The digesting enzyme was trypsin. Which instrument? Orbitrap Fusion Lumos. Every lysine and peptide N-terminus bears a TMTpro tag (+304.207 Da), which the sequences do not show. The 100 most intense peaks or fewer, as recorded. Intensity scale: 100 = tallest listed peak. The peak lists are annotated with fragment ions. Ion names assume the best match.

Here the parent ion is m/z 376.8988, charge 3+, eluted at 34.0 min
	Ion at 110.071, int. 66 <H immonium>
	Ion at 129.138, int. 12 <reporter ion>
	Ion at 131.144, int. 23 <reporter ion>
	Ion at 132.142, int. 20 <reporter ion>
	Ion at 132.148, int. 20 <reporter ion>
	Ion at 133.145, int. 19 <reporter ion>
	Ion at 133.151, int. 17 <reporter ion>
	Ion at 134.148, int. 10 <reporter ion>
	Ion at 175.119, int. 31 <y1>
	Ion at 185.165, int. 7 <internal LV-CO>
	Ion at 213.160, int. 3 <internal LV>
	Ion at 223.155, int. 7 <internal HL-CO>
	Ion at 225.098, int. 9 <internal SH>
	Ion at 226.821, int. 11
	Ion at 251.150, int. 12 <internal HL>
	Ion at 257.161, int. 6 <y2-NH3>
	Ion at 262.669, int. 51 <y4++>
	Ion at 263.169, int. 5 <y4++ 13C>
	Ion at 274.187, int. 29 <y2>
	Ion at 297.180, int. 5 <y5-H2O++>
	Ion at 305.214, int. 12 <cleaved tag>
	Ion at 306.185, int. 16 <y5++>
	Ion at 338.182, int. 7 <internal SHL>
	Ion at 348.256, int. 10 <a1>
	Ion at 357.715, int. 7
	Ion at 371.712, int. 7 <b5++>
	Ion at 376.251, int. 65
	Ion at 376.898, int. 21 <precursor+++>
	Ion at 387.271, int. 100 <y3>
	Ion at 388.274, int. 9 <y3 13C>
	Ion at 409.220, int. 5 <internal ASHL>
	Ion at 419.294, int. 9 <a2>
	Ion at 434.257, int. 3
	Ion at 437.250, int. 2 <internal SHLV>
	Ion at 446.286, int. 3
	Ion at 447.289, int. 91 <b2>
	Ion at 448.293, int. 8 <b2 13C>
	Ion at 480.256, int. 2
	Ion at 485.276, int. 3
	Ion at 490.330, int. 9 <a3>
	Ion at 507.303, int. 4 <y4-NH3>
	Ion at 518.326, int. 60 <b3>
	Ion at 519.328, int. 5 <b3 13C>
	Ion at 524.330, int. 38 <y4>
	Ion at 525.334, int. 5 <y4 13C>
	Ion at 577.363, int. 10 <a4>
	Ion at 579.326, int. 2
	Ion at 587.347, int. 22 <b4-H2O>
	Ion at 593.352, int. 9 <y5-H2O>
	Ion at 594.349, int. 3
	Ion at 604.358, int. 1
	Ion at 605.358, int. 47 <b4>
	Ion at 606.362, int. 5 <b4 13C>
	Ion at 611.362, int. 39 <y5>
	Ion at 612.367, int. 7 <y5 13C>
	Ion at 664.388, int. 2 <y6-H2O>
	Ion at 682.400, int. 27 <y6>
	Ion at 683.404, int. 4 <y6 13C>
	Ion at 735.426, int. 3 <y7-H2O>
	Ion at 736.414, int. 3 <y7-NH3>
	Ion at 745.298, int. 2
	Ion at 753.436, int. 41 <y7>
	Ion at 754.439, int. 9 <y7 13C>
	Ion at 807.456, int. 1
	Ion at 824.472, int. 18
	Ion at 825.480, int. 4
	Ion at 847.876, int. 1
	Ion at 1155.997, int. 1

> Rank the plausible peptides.
AAASHLVR [secure, 99%]

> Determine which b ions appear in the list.
b2, b3, b4 and b5.

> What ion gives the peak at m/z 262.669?
m/z 262.669 is identified as y4++, representing the last 4 residues (HLVR), charge 2+.

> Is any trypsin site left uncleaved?
Count: 0.

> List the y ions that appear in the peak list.
y1, y2, y3, y4, y5, y6 and y7.